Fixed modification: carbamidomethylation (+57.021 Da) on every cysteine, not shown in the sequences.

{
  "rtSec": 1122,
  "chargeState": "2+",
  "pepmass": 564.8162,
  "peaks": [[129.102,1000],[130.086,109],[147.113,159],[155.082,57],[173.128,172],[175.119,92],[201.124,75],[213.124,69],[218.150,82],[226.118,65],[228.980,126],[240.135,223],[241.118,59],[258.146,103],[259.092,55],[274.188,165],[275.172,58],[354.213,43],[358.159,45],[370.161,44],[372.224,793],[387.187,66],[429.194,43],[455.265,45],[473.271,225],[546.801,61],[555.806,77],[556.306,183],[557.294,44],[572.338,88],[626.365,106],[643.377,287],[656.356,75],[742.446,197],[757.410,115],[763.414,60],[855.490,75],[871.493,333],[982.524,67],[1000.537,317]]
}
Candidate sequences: {"KEEVAVTPGAK": "99%"}
Formula: C49H85N13O17 | Monoisotopic mass: 1127.6186 Da | Precursor error: -0.7 ppm | Backbone bonds with an ion: 10 of 10 | Neutral mass: 1127.618 Da
Peak labels: 147.113 (y1), 218.150 (y2), 275.172 (y3), 372.224 (y4), 473.271 (y5), 572.338 (y6), 643.377 (y7), 742.446 (y8), 871.493 (y9), 1000.537 (y10), 258.146 (b2), 387.187 (b3), 557.294 (b5), 656.356 (b6), 757.410 (b7), 982.524 (b10), 129.102 (y1-H2O), 130.086 (y1-NH3), 201.124 (y2-NH3), 354.213 (y4-H2O), 455.265 (y5-H2O), 240.135 (b2-H2O), 241.118 (b2-NH3), 370.161 (b3-NH3), 555.806 (prec-H2O++), 556.306 (prec-NH3++), 155.082 (int(PG)), 226.118 (int(PGA)), 259.092 (int(EE)), 358.159 (int(EEV))

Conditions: Recorded for this sample: organism: Metallosphaera javensis; material: whole cells; treatment: none (host monoculture). Digestion protease: trypsin. Peptides were fragmented with HCD and the spectra were recorded on Orbitrap Exploris 480.